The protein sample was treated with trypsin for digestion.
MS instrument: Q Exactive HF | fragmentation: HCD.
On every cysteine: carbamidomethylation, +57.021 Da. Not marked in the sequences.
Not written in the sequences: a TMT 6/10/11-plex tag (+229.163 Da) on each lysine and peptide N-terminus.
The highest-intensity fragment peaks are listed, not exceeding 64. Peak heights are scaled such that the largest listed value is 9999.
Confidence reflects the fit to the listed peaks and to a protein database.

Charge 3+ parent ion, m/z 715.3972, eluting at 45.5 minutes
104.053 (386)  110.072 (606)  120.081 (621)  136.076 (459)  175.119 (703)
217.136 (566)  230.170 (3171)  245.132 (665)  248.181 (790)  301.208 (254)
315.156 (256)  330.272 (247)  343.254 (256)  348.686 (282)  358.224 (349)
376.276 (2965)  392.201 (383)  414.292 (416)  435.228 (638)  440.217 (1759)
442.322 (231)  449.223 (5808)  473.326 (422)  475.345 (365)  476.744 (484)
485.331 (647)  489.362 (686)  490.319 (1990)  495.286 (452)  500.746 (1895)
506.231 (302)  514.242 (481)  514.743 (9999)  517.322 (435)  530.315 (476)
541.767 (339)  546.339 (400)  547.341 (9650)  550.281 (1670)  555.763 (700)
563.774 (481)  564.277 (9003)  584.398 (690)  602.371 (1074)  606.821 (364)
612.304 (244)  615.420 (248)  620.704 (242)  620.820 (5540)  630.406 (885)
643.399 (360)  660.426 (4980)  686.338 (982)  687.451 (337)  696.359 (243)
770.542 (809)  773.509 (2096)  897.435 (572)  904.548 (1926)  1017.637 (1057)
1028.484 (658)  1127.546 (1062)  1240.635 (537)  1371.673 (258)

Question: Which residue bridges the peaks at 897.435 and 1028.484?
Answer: The interval measures 131.049 and matches methionine (M), residue mass 131.040.

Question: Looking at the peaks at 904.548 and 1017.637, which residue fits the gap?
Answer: Gap 113.089: leucine or isoleucine (L/I), residue mass 113.084.

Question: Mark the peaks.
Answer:
514.743 b7++
547.341 y3
564.277 b8++
449.223 b6++
620.820 b9++
660.426 y4
230.170 whole tag
376.276 y1
773.509 y5
490.319 y2
904.548 y6
440.217 b6-H2O++
1127.546 b8
1017.637 y7
686.338 b10++
555.763 b8-NH3++
245.132 int IM
1028.484 b7
110.072 Imm-H
897.435 b6
217.136 int IM-CO
1240.635 b9
530.315 y3-NH3
495.286 b2
104.053 Imm-M
392.201 b5++
643.399 y4-NH3
506.231 b7-NH3++
348.686 b4++
1371.673 b10
612.304 b9-NH3++
696.359 b4

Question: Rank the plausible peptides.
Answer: QHSNSNMVIMLIGNK - 0.99

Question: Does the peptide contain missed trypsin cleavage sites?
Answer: There are none.